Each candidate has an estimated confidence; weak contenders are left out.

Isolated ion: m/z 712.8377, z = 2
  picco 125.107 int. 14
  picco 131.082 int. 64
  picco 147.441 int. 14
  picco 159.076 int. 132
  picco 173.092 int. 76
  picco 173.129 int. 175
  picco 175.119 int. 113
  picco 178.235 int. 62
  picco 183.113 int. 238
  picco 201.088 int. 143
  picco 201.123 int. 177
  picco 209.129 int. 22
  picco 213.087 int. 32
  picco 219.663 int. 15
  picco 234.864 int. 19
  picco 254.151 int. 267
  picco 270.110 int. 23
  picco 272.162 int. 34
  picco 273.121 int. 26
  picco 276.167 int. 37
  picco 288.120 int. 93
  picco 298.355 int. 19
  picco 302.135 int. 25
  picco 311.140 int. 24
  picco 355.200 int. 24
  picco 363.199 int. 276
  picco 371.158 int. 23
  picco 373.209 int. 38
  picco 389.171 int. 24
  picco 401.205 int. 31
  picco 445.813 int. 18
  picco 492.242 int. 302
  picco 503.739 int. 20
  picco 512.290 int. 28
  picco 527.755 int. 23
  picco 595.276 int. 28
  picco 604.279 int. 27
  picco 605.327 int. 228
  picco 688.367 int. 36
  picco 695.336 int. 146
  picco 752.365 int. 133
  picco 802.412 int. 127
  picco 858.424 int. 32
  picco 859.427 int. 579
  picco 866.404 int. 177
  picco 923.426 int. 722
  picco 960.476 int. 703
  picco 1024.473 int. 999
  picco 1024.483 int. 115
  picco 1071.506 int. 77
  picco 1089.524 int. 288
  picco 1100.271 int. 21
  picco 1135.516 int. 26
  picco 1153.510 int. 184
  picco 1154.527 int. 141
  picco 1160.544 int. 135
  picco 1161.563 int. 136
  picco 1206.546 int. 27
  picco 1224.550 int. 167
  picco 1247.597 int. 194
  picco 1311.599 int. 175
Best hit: LSAETGNM[Oxidation]LESTR
Match probability: 99%
PTMs: oxidation on M8; Elemental formula: C56H97N17O24S; Mass error: -0.3 ppm; Share of listed intensity explained: 81%; Protein match: Uncharacterized protein LOC113508315 (LOC113508315, A0A7E5X338); Order not shown by the fragments: none
Annotation: SA-CO internal at 131.08; SA internal at 159.08; AE-CO internal at 173.09; a2 at 173.13; y1 at 175.12; b2-H2O at 183.11; AE internal at 201.09; b2 at 201.12; b3-H2O at 254.15; SAE-H2O internal at 270.11; b3 at 272.16; TGN internal at 273.12; y2 at 276.17; SAE internal at 288.12; AET internal at 302.14; y3 at 363.20; a4 at 373.21; b4 at 401.21; y4 at 492.24; y9-H2O^2 at 503.74; y5 at 605.33; y6-CH4SO at 688.37; y6 at 752.37; y8-CH4SO at 859.43; y7 at 866.40; y8 at 923.43; y9-CH4SO at 960.48; y9 at 1024.47; y10-CH4SO at 1089.52; y10-H2O at 1135.52; y10 at 1153.51; y11-H2O at 1206.55; y11 at 1224.55; y12 at 1311.60

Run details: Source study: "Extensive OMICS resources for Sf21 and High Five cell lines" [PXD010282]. The study covers Spodoptera frugiperda and Trichoplusia ni. Sample details: strain: High Five; material: cells; extract: tryptic peptides, high pH reversed-phase prefractionated; method: MaxQuant Andromeda peak list, HCD FTMS. Protease used: trypsin. The peak lists were processed by MaxQuant, which moves fragments of known charge to their 1+ m/z.